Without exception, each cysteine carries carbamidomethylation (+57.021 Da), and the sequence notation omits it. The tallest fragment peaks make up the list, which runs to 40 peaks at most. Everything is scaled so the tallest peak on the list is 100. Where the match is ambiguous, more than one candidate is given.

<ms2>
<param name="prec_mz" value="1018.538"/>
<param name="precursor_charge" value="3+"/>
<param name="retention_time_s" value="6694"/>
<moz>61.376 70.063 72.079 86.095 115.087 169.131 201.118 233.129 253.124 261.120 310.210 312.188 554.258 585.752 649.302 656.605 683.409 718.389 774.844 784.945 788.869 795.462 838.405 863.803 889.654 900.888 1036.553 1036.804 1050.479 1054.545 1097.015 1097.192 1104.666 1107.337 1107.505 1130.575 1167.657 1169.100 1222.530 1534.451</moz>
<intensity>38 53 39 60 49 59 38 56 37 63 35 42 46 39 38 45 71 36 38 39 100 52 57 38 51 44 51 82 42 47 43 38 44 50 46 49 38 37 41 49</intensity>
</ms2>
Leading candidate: EGALPTLLPVLPYLPVSADGPDGLNYESR
Conf.: fairly high, 90%
Calculated monoisotopic mass: 3052.5757 Da
Matched intensity: 36%
Bonds covered: 8 of 28
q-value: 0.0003
Measured neutral mass: 3052.592 Da
Residues the ladder does not order: E1-L8, P9-L11, P12-L14, P15-A18, P21-D22, G23-N25, Y26-R29
Annotated peaks: 70.063 (Imm-P); 72.079 (Imm-V); 86.095 (Imm-L/I); 310.210 (internal-LPV); 554.258 (y4+); 683.409 (internal-PVLPYL); 788.869 (y15++); 795.462 (b8+); 838.405 (y7+); 1050.479 (y9+); 1104.666 (b11+); 1107.505 (y10+); 1222.530 (y11+)

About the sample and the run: Species sampled: Morus alba. Sample details: material: suspension culture cells; extract: total protein, phenol extraction, tryptic digest; treatment: control (unelicited); time: 72 h. Cleavage enzyme: trypsin. The peptide ions were fragmented by CID; the mass spectrometer was 6550 iFunnel Q-TOF LC/MS.